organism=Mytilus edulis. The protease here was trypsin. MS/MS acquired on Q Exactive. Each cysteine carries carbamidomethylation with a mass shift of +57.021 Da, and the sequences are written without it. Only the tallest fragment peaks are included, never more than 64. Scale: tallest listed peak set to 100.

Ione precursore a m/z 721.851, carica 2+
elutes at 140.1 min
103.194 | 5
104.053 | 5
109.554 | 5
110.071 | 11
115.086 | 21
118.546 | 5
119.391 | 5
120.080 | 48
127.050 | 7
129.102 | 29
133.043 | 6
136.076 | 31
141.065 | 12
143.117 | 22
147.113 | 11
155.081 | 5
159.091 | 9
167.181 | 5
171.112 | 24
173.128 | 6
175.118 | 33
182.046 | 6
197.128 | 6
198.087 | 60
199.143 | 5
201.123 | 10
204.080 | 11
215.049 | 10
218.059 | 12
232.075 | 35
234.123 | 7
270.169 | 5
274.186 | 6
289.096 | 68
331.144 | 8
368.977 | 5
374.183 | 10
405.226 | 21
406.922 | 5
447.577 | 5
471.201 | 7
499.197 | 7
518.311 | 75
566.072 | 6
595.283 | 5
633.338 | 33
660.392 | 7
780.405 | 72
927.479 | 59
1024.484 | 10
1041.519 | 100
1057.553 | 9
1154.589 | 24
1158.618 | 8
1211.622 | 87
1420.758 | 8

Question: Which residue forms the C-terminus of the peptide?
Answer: The residue is arginine (R).

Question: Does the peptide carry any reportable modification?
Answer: No modification to report.

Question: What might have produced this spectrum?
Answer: {"ACGLNFFDLMVR": "99%"}

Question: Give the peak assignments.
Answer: {"1041.52": "y8", "1211.62": "y10", "518.31": "y4", "780.41": "y6", "289.10": "b3", "927.48": "y7", "120.08": "immonium F", "232.08": "b2", "633.34": "y5", "175.12": "y1", "171.11": "internal-GL", "143.12": "internal-GL-CO", "405.23": "y3", "218.06": "internal-CG", "204.08": "a2", "1024.48": "y8-NH3", "331.14": "internal-CGL", "499.20": "b5-NH3", "133.04": "immonium C(cam)", "274.19": "y2", "104.05": "immonium M"}

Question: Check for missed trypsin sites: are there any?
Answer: None were missed.

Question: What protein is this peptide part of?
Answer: Synaptic vesicle membrane protein VAT-1,Synaptic vesicle membrane protein VAT-1 homolog-like,Synaptic vesicle membrane protein VAT-1 homolog (MEDL_11557, A0A8S3QJV3), residues 61 to 72.